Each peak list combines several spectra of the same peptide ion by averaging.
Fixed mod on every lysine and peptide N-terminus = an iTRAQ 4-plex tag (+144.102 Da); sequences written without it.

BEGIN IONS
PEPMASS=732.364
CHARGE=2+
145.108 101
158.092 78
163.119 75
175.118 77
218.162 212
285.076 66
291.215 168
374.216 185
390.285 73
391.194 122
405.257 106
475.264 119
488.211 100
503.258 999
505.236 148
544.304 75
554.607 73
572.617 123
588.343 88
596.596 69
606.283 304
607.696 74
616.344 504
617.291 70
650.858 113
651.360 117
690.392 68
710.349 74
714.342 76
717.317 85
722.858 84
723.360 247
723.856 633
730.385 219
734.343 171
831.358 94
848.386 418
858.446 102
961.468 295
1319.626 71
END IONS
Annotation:
* 175.12 = y1 +R
* 391.19 = y3 +SE
* 505.24 = y4 +N
* 606.28 = y5 +T
* 734.34 = y6 +Q
* 848.39 = y7 +N
* 961.47 = y8 +L
* 374.22 = b2 +TQ
* 503.26 = b3 +E
* 616.34 = b4 +L
* 730.39 = b5 +N
* 858.45 = b6 +Q
* 158.09 = y1-NH3
* 488.21 = y4-NH3
* 717.32 = y6-NH3
* 831.36 = y7-NH3
* 218.16 = a1
* 475.26 = a3
* 588.34 = a4
* 723.36 = p-H2O^2
* 723.86 = p-NH3^2
* 145.11 = tag ion
Call: TQELNQTNSER
Confidence: 99%
Formula: C55[13C]3H98N19[15N]O24 | Backbone bonds with an ion: 8 of 10 | Order not shown by the fragments: T1-Q2, S9-E10

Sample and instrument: Sample species: Plasmodium falciparum. Method used for fragmentation: HCD.